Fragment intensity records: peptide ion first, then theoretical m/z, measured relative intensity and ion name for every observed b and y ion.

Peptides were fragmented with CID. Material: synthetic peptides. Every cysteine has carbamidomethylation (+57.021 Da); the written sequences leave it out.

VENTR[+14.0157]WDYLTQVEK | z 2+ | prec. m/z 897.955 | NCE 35
276.155 40 y2
343.161 20 b3
444.209 20 b4
458.220 20 b7²⁺
498.256 10 y8²⁺
503.282 20 y4
539.751 30 b8²⁺
591.295 10 y9²⁺
596.293 110 b9²⁺
604.330 180 y5
614.326 40 b5
646.817 70 b10²⁺
676.354 20 y10²⁺
710.846 200 b11²⁺
717.414 80 y6
726.878 10 y11²⁺
760.381 160 b12²⁺
783.899 210 y12²⁺
800.405 30 b6
824.902 100 b13²⁺
848.420 30 y13²⁺
880.477 999 y7
915.432 509 b7
995.504 20 y8
1078.495 130 b8
1181.584 80 y9
1191.579 440 b9
1292.627 180 b10
1420.686 180 b11
1519.754 280 b12
1648.797 120 b13

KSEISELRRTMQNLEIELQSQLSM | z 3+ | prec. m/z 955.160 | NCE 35
350.174 22 y3
565.265 44 y5
674.336 22 b6
693.324 67 y6
730.388 133 b12²⁺
787.420 111 b7
806.408 155 y7
843.951 111 b14²⁺
908.473 311 b15²⁺
935.450 67 y8
943.521 89 b8
965.015 289 b16²⁺
1029.536 644 b17²⁺
1048.534 44 y9
1086.078 622 b18²⁺
1095.572 111 y18²⁺
1099.622 22 b9
1150.107 999 b19²⁺
1160.093 22 y19²⁺
1177.577 44 y10
1193.623 333 b20²⁺
1200.670 22 b10
1203.609 89 y20²⁺
1257.653 955 b21²⁺
1260.151 67 y21²⁺
1290.661 22 y11
1314.195 488 b22²⁺
1324.673 111 y22²⁺
1357.711 67 b23²⁺
1368.189 422 y23²⁺

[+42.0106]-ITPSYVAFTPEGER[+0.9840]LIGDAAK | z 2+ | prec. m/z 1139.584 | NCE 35
461.235 80 y5
574.320 30 y6
604.298 60 b5
687.404 30 y7
703.366 190 b6
774.403 210 b7
844.489 60 y8
919.470 30 y17²⁺
921.472 210 b8
973.531 10 y9
995.494 20 b18²⁺
1011.513 430 y19²⁺
1022.519 350 b9
1030.553 50 y10
1062.036 480 y20²⁺
1119.572 20 b10
1256.648 999 y12
1357.696 539 y13
1434.679 10 b13
1504.764 220 y14
1575.801 200 y15
1674.870 50 y16
1704.848 30 b15
1817.932 70 b16

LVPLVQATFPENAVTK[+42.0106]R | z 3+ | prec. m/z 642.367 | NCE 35
213.160 121 b2
223.640 11 y3²⁺
273.174 11 y4²⁺
308.692 22 y5²⁺
310.213 33 b3
345.224 88 y2
365.714 77 y6²⁺
423.297 55 b4
430.235 88 y7²⁺
446.272 549 y3
478.762 505 y8²⁺
522.365 154 b5
545.341 505 y4
552.296 285 y9²⁺
602.820 88 y10²⁺
616.378 285 y5
650.424 66 b6
702.367 187 y12²⁺
721.461 110 b7
730.421 110 y6
751.902 77 y13²⁺
808.444 77 y14²⁺
822.508 132 b8
856.970 999 y15²⁺
859.463 66 y7
875.991 22 b16²⁺
906.504 33 y16²⁺
956.516 143 y8
969.577 154 b9
1066.630 33 b10
1103.584 22 y9
1195.672 22 b11
1309.715 11 b12
1380.752 22 b13

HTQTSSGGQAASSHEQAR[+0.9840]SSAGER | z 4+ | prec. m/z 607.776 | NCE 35
175.119 30 y1
239.114 10 b2
260.130 30 y5²⁺
278.130 10 b5²⁺
304.162 80 y2
350.156 20 b7²⁺
361.183 639 y3
364.507 20 y10³⁺
367.172 30 b3
378.667 170 b8²⁺
382.188 100 y7²⁺
417.707 160 y8²⁺
432.220 430 y4
442.696 250 b9²⁺
468.220 80 b4
478.215 689 b10²⁺
481.736 10 y9²⁺
489.547 20 b15³⁺
491.894 40 y14³⁺
513.734 410 b11²⁺
515.573 80 y15³⁺
519.252 330 y5
532.233 90 b16³⁺
546.257 20 y10²⁺
555.252 110 b5
555.912 340 b17³⁺
557.250 170 b12²⁺
558.259 100 y16³⁺
577.266 50 y17³⁺
596.274 50 y18³⁺
600.766 10 b13²⁺
608.274 10 b18³⁺
614.787 20 y11²⁺
625.284 60 y19³⁺
637.284 619 b19³⁺
642.284 110 b6
654.295 500 y20³⁺
658.303 160 y12²⁺
666.295 50 b20³⁺
669.295 70 b14²⁺
689.974 90 b21³⁺
699.306 110 b7
701.819 519 y13²⁺
708.981 60 b22³⁺
730.664 40 y22³⁺
733.816 60 b15²⁺
737.337 929 y14²⁺
751.995 70 b23³⁺
756.327 120 b8
763.369 150 y7
764.346 380 y23³⁺
772.856 559 y15²⁺
797.846 949 b16²⁺
833.364 999 b17²⁺
834.406 240 y8
836.885 50 y16²⁺
865.396 20 y17²⁺
884.386 130 b9
893.907 30 y18²⁺
911.907 120 b18²⁺
937.423 30 y19²⁺
955.423 70 b10
980.939 10 y20²⁺

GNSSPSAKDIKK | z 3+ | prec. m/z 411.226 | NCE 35
147.113 46 y1
172.072 186 b2
194.650 46 y3²⁺
259.104 46 b3
388.292 116 y3
395.245 93 y7²⁺
443.771 395 y8²⁺
479.235 23 b10²⁺
487.287 720 y9²⁺
503.319 46 y4
530.803 999 y10²⁺

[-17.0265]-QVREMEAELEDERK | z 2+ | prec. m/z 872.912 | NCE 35
303.214 40 y2
367.209 20 b3
414.189 60 b7²⁺
432.257 320 y3
496.251 30 b4
547.283 40 y4
559.770 20 y9²⁺
599.774 20 b10²⁺
627.292 30 b5
756.334 140 b6
789.410 90 y6
799.859 370 b13²⁺
827.372 40 b7
918.453 20 y7
956.414 170 b8
989.490 90 y8
1069.498 50 b9
1118.532 20 y9
1198.541 130 b10
1249.573 30 y10
1313.568 999 b11
1378.615 20 y11
1442.610 70 b12

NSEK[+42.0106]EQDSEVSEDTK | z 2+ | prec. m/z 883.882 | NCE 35
248.160 20 y2
331.125 60 b3
363.187 140 y3
480.699 10 b8²⁺
492.230 120 y4
501.230 120 b4
545.220 10 b9²⁺
569.249 20 y10²⁺
579.262 999 y5
594.754 10 b10²⁺
630.273 130 b5
678.330 310 y6
718.823 140 y12²⁺
758.332 80 b6
783.344 200 y13²⁺
807.373 180 y7
826.860 100 y14²⁺
873.358 120 b7
894.405 290 y8
960.391 40 b8
1009.432 430 y9
1089.433 140 b9
1137.491 350 y10
1188.501 460 b10
1266.533 360 y11
1275.534 60 b11
1404.576 60 b12
1436.639 200 y12
1519.603 90 b13
1565.681 20 y13
1620.651 30 b14